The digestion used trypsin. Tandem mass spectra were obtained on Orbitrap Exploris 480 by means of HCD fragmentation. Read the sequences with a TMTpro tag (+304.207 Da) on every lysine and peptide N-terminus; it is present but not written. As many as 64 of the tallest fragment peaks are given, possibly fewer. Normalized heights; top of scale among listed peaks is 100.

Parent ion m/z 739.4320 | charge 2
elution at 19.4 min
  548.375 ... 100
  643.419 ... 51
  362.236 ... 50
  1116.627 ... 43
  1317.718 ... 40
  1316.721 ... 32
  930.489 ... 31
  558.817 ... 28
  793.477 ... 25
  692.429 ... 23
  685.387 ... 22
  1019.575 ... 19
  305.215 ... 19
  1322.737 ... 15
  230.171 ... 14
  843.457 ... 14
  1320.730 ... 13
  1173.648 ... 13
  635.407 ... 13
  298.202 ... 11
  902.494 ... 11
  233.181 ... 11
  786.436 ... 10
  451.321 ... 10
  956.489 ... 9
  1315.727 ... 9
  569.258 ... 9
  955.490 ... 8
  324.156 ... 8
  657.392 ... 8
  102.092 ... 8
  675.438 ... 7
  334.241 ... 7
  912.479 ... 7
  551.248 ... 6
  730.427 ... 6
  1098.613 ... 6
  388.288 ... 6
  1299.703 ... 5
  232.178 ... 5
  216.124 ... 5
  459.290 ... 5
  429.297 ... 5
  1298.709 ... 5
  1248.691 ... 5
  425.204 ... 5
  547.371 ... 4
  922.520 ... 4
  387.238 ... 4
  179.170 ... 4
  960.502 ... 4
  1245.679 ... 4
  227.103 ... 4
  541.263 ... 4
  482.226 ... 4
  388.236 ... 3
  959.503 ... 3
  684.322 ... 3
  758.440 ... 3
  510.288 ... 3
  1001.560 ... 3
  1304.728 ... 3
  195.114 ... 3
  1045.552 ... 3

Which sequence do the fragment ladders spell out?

The neutral mass calculated from the precursor m/z 739.4320 and charge 2+ is 1476.849 Da.

The y series is read from the C-terminus and starts from water plus a proton (19.018):
y1 451.321: +432.303 = K(+304.21)
y2 548.375: +97.054 = P
y3 635.407: +87.032 = S
y4 692.429: +57.022 = G
y5 793.477: +101.048 = T
y6 922.520: +129.043 = E
y7 1019.575: +97.055 = P
y8 1116.627: +97.052 = P
Subtract the last y ion from the whole peptide (MH+): 361.23 = G with the terminal +304.21

b ladder (N-terminus first), start = proton (1.007):
b1 362.236: +361.229 = G with the terminal +304.21
b2 459.290: +97.054 = P
b4 685.387: +226.097 = a gap that may be E + P (this step gives no order)
b5 786.436: +101.049 = T
b6 843.457: +57.021 = G
b7 930.489: +87.032 = S
Beyond the last b ion, up to the whole peptide (MH+, less water): 529.36 = a gap that may be K(+304.21) + P (this step gives no order)

The peptide GPPETGSPK is the match, with a theoretical mass of 1476.843 Da.

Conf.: 0.99
Peak labels:
- internal PP, 195.114
- internal PE, 227.103
- intact tag, 305.215
- internal PPE, 324.156
- a1, 334.241
- b1, 362.236
- y5-H2O 2+, 388.236
- internal PPET, 425.204
- y1, 451.321
- b2, 459.290
- internal PPETG, 482.226
- y7 2+, 510.288
- y2, 548.375
- y8 2+, 558.817
- internal PPETGS, 569.258
- y3, 635.407
- a4, 657.392
- b4, 685.387
- y4, 692.429
- p-H2O 2+, 730.427
- a5, 758.440
- b5, 786.436
- y5, 793.477
- b6, 843.457
- a7, 902.494
- b7-H2O, 912.479
- y6, 922.520
- b7, 930.489
- y7-H2O, 1001.560
- y7, 1019.575
- y8-H2O, 1098.613
- y8, 1116.627